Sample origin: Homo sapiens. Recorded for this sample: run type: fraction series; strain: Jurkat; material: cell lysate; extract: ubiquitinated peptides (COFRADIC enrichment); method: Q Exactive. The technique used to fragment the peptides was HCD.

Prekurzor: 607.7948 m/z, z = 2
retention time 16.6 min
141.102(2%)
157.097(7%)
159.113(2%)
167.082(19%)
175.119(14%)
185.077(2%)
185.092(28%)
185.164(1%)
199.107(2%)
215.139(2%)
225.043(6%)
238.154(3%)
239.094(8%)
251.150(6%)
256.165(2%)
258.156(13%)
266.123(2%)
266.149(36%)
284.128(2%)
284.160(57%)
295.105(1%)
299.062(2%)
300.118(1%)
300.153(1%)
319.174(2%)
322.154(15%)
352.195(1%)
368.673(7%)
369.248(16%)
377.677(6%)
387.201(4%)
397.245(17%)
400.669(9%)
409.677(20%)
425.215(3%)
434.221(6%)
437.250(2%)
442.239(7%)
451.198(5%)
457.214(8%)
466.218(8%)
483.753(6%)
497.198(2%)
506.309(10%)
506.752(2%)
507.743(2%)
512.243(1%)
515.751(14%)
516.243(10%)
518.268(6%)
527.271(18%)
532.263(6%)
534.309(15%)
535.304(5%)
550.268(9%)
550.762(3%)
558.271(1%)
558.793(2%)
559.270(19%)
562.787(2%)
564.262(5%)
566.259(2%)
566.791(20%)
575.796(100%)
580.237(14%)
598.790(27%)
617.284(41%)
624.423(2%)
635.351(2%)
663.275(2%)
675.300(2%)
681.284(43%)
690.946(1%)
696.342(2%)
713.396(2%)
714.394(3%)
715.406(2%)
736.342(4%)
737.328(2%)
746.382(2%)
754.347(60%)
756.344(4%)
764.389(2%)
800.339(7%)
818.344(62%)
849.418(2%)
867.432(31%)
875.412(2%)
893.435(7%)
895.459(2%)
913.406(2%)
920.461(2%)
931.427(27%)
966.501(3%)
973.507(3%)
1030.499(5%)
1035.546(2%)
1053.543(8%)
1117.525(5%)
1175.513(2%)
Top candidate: PSVLHTEEM[Oxidation]R
Probability: 0.99
Runners-up: none close
Formula: C50H83N15O18S
Calculated monoisotopic mass: 1213.5761 Da
Error: -0.9 ppm
Explained intensity: 85%
Cleavages seen: 9 of 9
Observed mass: 1213.575 Da
Fragment ions:
* 575.796 = precursor-CH4SO²⁺
* 818.344 = y6
* 754.347 = y6-CH4SO
* 284.160 = b3
* 681.284 = y5
* 617.284 = y5-CH4SO
* 266.149 = b3-H2O
* 867.432 = y7-CH4SO
* 185.092 = b2
* 931.427 = y7
* 598.790 = precursor-H2O²⁺
* 409.677 = y6²⁺
* 167.082 = b2-H2O
* 559.270 = y9²⁺
* 527.271 = y9-CH4SO²⁺
* 397.245 = b4
* 369.248 = a4
* 322.154 = y2
* 534.309 = b5
* 175.119 = y1
* 515.751 = y8²⁺
* 580.237 = y4
* 258.156 = y2-CH4SO
* 516.243 = y4-CH4SO
* 506.309 = a5
* 550.268 = y9-H2O²⁺
* 400.669 = y6-H2O²⁺
* 457.214 = y7-H2O²⁺
* 466.218 = y7²⁺
* 800.339 = y6-H2O
* 157.097 = a2
* 893.435 = b8
* 377.677 = y6-CH4SO²⁺
* 483.753 = y8-CH4SO²⁺
* 434.221 = y7-CH4SO²⁺
* 251.150 = int. LH
* 1030.499 = y8
* 451.198 = y3
* 1117.525 = y9
* 387.201 = y3-CH4SO
* 966.501 = y8-CH4SO
* 550.762 = y9-NH3²⁺
* 913.406 = y7-H2O
* 506.752 = y8-H2O²⁺
* 256.165 = a3
* 663.275 = y5-H2O
* 875.412 = b8-H2O
* 764.389 = b7
* 746.382 = b7-H2O
* 635.351 = b6
* 437.250 = int. SVLH
* 497.198 = int. HTEE
* 352.195 = int. LHT